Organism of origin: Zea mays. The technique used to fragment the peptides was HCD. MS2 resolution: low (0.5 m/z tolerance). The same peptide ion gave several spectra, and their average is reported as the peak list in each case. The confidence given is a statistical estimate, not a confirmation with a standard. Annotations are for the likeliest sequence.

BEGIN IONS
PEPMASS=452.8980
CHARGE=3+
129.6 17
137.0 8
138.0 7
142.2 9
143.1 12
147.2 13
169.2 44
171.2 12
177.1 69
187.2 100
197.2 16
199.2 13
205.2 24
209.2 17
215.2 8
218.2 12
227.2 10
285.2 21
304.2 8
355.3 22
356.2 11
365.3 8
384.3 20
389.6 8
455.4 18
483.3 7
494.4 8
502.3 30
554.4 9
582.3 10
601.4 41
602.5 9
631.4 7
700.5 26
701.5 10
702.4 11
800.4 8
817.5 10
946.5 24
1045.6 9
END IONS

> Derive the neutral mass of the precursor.
Result 1355.672 Da; calc: (m/z − 1.00728) × 3.

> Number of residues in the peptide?
12 amino acid residues.

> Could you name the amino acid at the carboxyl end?
Lysine, written K.

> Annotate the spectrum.
147.2	y1
218.2	y2
365.3	y3
494.4	y4
631.4	y5
702.4	y6
817.5	y7
946.5	y8
1045.6	y9
215.2	b2
800.4	y7-NH3
197.2	b2-H2O
187.2	a2

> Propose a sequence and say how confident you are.
TIPVEDAHEFAK
Estimated confidence: 0.99

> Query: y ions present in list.
y1, y2, y3, y4, y5, y6, y7, y8 and y9.

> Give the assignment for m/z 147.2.
The peak at m/z 147.2 comes from y1, that is, the last residue (K), charge 1+.

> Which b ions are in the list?
b2.